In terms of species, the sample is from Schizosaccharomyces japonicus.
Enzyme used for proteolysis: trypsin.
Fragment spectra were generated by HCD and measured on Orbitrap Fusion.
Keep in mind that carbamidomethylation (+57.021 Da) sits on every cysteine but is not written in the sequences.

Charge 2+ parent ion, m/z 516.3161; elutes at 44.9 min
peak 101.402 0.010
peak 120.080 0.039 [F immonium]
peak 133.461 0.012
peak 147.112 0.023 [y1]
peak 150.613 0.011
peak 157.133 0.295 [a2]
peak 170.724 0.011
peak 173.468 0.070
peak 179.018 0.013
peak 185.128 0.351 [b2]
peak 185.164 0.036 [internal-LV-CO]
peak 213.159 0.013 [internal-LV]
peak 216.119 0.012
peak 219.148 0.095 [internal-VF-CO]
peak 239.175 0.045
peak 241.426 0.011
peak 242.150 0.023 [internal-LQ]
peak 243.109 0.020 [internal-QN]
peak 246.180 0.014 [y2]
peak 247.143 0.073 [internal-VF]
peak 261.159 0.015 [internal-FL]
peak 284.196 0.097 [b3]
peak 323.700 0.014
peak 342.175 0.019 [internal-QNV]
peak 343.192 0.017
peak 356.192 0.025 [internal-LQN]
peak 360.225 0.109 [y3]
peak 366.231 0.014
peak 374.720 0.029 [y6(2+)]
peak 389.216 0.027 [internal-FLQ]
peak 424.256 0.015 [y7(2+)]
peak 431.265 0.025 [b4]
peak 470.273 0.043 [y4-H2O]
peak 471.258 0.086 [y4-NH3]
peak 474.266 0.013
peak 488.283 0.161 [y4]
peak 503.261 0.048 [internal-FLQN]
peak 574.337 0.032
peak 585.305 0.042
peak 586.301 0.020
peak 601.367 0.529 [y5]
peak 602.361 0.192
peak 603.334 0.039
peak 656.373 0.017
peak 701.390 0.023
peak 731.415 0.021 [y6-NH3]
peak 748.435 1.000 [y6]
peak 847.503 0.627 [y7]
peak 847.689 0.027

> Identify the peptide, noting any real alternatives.
ALVFLQNVK (0.99)

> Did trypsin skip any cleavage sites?
There are none.

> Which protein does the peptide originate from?
60S ribosomal protein L17 (rpl17b, B6JX14), residues 44 to 52.